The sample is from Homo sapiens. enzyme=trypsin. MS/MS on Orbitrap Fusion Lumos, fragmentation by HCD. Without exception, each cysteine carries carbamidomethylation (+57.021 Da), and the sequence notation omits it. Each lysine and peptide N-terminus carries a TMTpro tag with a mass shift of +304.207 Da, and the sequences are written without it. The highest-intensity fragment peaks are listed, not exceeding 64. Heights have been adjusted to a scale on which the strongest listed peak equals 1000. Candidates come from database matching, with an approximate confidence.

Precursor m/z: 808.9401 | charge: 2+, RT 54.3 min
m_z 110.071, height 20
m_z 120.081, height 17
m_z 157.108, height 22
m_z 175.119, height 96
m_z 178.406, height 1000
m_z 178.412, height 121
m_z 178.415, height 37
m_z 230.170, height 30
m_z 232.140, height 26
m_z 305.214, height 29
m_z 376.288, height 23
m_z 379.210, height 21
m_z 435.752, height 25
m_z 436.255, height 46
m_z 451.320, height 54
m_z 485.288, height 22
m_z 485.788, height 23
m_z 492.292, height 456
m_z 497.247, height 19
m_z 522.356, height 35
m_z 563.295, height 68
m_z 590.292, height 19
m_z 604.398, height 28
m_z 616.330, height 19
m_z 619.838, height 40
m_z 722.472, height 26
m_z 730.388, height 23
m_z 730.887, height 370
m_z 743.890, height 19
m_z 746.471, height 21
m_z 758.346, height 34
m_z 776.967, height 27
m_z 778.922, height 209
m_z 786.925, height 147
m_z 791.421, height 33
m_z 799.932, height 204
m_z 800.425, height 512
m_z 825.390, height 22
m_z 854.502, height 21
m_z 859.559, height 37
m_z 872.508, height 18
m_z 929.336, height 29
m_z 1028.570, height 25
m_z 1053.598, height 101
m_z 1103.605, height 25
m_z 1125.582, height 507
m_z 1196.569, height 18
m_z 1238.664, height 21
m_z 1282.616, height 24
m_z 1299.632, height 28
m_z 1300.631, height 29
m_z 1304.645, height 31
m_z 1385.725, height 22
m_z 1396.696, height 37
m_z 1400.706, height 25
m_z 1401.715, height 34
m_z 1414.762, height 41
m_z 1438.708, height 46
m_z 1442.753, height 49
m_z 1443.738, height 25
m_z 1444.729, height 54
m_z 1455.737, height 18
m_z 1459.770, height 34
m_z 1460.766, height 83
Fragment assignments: none
Interpretation: no reliable match